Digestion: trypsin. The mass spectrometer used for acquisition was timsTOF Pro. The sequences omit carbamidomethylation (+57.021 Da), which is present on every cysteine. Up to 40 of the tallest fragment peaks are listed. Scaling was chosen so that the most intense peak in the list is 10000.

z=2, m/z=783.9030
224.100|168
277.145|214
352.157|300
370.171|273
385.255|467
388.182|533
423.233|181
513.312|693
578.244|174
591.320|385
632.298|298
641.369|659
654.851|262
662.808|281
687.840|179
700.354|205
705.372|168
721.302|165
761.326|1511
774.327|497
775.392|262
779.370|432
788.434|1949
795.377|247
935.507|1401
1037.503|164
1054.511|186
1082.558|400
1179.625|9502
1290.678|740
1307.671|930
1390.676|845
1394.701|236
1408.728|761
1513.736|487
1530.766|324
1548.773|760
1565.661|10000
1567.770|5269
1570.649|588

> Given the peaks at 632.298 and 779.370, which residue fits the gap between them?
gap=147.072; residue=phenylalanine (F); residue mass=147.068

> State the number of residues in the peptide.
Residues: 13.

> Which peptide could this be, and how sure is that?
ASTQPFFFQQPLR, probability 99%

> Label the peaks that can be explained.
385.255 -> y3 +PLR, 513.312 -> y4 +Q, 641.369 -> y5 +Q, 788.434 -> y6 +F, 935.507 -> y7 +F, 1082.558 -> y8 +F, 1179.625 -> y9 +P, 1307.671 -> y10 +Q, 1408.728 -> y11 +T, 388.182 -> b4, 632.298 -> b6 +PF, 779.370 -> b7 +F, 1054.511 -> b9 +FQ, 1290.678 -> y10-NH3, 370.171 -> b4-H2O, 775.392 -> p-NH3^2, 795.377 -> int(PFFFQQ)

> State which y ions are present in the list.
y3, y4, y5, y6, y7, y8, y9, y10 and y11.

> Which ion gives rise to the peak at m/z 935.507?
The ion y7 accounts for m/z 935.507: the last 7 residues (FFQQPLR), charge 1+.

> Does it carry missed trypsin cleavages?
No missed sites.